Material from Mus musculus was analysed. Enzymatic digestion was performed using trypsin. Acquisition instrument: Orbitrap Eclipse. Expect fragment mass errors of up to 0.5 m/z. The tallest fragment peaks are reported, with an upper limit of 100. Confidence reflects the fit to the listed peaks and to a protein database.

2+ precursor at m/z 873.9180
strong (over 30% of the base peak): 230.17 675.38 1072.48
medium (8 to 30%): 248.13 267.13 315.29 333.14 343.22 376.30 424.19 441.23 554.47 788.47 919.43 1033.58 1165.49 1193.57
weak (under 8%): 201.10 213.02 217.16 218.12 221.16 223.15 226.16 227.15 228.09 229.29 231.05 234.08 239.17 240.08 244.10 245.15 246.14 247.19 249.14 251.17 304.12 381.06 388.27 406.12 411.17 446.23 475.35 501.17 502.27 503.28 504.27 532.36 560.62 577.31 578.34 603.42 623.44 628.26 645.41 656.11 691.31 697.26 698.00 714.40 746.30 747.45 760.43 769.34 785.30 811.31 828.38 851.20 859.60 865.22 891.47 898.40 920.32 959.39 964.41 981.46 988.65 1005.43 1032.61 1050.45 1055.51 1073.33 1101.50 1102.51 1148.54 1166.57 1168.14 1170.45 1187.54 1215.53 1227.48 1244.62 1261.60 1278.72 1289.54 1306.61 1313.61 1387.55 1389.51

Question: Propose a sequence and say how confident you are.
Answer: (tmt)-LC(cam)GDLMNC(cam)LHER (confident)

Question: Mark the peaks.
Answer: y2 304.12, y3 441.23, y4 554.47, y5 714.40, y6 828.38, y7 959.39, y8 1072.48, y9 1187.54, y10 1244.62, b1 343.22, b2 503.28, b4 675.38, b5 788.47, b6 919.43, b7 1033.58, b8 1193.57, b9 1306.61, y3-NH3 424.19, y8-NH3 1055.51, y11-NH3 1387.55, b9-NH3 1289.54, a1 315.29, a2 475.35, a3 532.36, a5 760.43, a6 891.47, a8 1165.49, b6 13C 920.32, y8 13C 1073.33

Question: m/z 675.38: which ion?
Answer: mz=675.38; ion=b4; description=the first 4 residues (LCGD), charge 1+